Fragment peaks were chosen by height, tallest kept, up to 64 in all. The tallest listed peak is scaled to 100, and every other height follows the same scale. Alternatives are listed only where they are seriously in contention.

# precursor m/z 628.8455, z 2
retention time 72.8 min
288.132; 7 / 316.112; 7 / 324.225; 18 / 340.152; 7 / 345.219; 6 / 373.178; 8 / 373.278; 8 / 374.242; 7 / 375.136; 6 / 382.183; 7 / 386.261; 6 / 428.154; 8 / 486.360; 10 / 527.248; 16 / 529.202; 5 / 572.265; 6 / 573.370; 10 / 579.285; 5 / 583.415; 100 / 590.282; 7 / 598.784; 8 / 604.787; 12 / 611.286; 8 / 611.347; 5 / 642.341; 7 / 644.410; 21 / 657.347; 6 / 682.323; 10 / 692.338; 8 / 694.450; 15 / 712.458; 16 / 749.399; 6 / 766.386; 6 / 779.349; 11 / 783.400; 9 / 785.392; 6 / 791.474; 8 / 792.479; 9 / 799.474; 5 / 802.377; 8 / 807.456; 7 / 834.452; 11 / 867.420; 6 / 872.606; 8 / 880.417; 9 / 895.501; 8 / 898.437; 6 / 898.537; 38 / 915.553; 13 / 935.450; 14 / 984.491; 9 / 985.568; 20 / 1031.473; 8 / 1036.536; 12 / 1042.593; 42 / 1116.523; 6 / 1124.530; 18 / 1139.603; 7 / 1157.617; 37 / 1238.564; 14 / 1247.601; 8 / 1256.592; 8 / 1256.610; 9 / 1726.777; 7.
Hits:
#1 VDGSWEPLLLK: firm, 99%
Precursor error: -3.8 ppm
Explained intensity: 41%
Backbone bonds with an ion: 8 of 10
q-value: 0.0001
Order taken from the database: L9-K11
Matched peaks: y3 +LLK 373.278 | y4 +L 486.360 | y5 +P 583.415 | y6 +E 712.458 | y7 +W 898.537 | y8 +S 985.568 | y9 +G 1042.593 | y10 +D 1157.617 | y6-H2O 694.450 | y10-H2O 1139.603 | internal PLL 324.225

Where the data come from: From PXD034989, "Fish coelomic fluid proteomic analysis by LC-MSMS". Protease: trypsin. Which instrument? timsTOF Pro.